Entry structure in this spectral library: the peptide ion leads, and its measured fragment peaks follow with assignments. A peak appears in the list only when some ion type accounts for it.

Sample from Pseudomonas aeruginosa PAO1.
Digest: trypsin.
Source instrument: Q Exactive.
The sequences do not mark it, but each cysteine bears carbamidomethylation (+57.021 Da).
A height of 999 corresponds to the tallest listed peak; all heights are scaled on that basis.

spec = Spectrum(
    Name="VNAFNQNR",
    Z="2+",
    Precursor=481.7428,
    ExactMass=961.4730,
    mz_values=[158.09,175.12,186.09,197.09,214.12,257.16,289.16,514.24,531.26,678.33,749.36,863.40],
    intensity_values=[155,872,174,210,832,150,146,185,763,999,844,586],
    ion=["y1-NH3","y1","NA internal","b2-NH3","b2","a3","y2","y4-NH3","y4","y5","y6","y7"]
)
Match confidence: 99%

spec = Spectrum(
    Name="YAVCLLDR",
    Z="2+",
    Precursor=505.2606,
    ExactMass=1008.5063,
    mz_values=[158.09,171.11,175.12,207.11,232.11,235.11,246.13,260.11,273.12,274.12,290.14,331.14,334.18,338.68,373.19,386.20,403.23,444.23,499.29,502.23,516.31,658.33,659.31,676.34,775.41,846.45],
    intensity_values=[36,34,541,940,31,836,125,135,80,109,111,50,39,59,98,71,276,10,13,11,447,17,92,999,886,463],
    ion=["y1-NH3","AV internal","y1","a2","VC-CO internal","b2","CL-CO internal","VC internal","y2-NH3","CL internal","y2","AVC internal","b3","y5(2+)","VCL internal","y3-NH3","y3","AVCL internal","y4-NH3","CLLD internal","y4","y5-H2O","y5-NH3","y5","y6","y7"]
)
Match confidence: 99%

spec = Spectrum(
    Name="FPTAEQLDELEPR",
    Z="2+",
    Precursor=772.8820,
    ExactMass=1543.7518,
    mz_values=[171.11,173.09,175.12,181.10,199.11,201.09,217.13,245.13,252.13,255.14,258.11,270.14,272.17,328.17,346.18,353.18,371.19,389.22,399.19,401.21,417.21,514.30,527.24,643.34,690.84,699.35,758.37,871.45,982.48,999.51,1110.54,1128.55,1199.59,1300.63],
    intensity_values=[145,52,126,101,152,24,294,238,107,131,28,105,999,60,93,32,29,46,145,61,43,142,44,331,47,208,436,321,50,433,41,370,459,636],
    ion=["PT-CO internal","TA internal","y1","PT-H2O internal","PT internal","AE internal","a2","b2","PTA-H2O internal","y2-NH3","EQ internal","PTA internal","y2","b3-H2O","b3","EQL-H2O internal","EQL internal","a4","PTAE internal","y3","b4","y4","PTAEQ internal","y5","y12-NH3(2+)","y12(2+)","y6","y7","y8-NH3","y8","y9-H2O","y9","y10","y11"]
)
Match confidence: 99%

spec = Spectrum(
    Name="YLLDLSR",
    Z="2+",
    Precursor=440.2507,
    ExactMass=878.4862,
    mz_values=[158.09,173.13,175.12,199.18,201.12,227.17,229.12,245.12,249.16,262.15,277.15,342.20,357.23,358.20,375.23,473.24,490.26,585.33,586.32,603.34,716.43],
    intensity_values=[50,10,211,269,54,133,41,125,736,43,149,32,14,47,538,31,329,16,16,999,237],
    ion=["y1-NH3","LS-CO internal","y1","LL-CO internal","LS internal","LL internal","LD internal","y2-NH3","a2","y2","b2","LLD internal","y3-H2O","y3-NH3","y3","y4-NH3","y4","y5-H2O","y5-NH3","y5","y6"]
)
Match confidence: 99%